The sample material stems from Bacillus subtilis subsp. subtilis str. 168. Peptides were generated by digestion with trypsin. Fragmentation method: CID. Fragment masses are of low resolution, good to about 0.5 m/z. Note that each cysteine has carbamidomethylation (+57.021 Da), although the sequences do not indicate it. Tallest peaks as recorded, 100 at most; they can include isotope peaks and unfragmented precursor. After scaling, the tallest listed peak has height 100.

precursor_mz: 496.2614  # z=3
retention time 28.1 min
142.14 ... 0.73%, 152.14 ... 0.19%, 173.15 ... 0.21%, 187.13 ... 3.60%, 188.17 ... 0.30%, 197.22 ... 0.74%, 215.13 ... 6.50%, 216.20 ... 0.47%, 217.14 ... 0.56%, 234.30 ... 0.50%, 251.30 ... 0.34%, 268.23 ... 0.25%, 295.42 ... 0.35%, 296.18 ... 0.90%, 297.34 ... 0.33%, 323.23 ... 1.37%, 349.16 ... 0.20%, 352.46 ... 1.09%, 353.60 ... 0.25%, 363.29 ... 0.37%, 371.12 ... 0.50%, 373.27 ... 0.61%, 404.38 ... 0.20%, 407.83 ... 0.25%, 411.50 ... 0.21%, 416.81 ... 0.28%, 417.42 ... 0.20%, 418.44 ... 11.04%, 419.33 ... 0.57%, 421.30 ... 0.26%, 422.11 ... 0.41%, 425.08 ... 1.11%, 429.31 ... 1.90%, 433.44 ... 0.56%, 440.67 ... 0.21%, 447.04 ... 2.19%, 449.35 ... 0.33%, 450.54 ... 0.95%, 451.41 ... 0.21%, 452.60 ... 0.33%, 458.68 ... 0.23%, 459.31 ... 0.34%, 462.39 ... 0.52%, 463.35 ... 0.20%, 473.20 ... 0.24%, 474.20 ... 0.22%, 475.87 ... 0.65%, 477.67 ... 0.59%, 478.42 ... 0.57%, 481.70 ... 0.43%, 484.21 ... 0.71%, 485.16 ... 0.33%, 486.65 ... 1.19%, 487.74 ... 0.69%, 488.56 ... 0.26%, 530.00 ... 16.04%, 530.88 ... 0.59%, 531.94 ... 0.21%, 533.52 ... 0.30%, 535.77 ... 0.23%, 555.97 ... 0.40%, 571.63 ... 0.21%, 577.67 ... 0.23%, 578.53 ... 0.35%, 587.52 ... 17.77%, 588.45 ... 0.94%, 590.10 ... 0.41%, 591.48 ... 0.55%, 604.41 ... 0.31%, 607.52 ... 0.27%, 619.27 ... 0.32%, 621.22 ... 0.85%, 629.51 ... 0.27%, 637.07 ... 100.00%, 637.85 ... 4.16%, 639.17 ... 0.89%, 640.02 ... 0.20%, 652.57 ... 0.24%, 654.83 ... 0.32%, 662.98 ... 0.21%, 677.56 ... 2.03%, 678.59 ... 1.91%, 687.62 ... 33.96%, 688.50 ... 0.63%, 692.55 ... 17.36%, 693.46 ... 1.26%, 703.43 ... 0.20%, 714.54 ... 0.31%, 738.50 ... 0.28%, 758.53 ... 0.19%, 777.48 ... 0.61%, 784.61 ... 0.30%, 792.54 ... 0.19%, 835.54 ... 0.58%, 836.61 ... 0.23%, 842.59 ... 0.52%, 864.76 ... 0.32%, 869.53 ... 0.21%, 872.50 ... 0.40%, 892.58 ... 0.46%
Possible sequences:
1. ITVDPEEVAEKTR [0.90]
Mods: none
Elemental formula: C63H107N17O24
Calculated monoisotopic mass: 1485.7675 Da
Matched intensity: 69%
Backbone bonds with an ion: 4 of 12
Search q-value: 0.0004
Species: Bacillus subtilis
Ion assignments: 187.13 a2, 215.13 b2, 530.00 y9++, 587.52 y10++, 637.07 y11++, 687.62 y12++